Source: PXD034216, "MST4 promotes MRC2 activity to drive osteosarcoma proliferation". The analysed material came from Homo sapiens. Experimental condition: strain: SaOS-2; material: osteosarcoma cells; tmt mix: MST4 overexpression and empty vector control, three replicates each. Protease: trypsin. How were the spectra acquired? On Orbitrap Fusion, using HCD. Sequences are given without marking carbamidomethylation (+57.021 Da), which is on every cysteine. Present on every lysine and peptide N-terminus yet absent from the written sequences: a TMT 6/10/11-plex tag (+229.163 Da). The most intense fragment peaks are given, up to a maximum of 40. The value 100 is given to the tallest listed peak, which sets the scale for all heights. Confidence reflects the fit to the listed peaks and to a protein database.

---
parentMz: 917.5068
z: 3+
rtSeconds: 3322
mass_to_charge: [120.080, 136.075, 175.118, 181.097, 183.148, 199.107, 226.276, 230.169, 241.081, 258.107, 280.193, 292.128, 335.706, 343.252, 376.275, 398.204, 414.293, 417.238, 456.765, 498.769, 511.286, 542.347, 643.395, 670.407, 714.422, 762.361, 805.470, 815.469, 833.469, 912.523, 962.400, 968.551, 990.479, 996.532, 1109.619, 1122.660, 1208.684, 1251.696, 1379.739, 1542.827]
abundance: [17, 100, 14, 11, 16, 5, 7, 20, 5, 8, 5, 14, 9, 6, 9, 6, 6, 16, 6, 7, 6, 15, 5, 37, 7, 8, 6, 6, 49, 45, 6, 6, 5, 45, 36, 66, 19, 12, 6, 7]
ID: LAQQYYLVYQEPIPTAQLVQR, 0.99
Modifications: only the fixed ones
Precursor error: -0.7 ppm
Share of listed intensity explained: 82%
Bonds covered: 15 of 20
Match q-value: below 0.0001
Precursor neutral mass: 2749.499 Da
Residues the ladder does not order: Y9-Q10, P12-I13, Q17-Q20
Peak assignments: 136.075 -> imm Y | 175.118 -> y1+ | 181.097 -> int. PT-H2O | 199.107 -> int. PT | 230.169 -> whole tag | 258.107 -> int. QE | 292.128 -> int. QY | 343.252 -> b1+ | 398.204 -> int. PTAQ | 414.293 -> b2+ | 456.765 -> y8++ | 511.286 -> int. PTAQL | 542.347 -> b3+ | 643.395 -> y5+ | 670.407 -> b4+ | 714.422 -> y6+ | 805.470 -> a5+ | 815.469 -> y7+ | 833.469 -> b5+ | 912.523 -> y8+ | 996.532 -> b6+ | 1109.619 -> b7+ | 1122.660 -> y10+ | 1208.684 -> b8+ | 1251.696 -> y11+ | 1542.827 -> y13+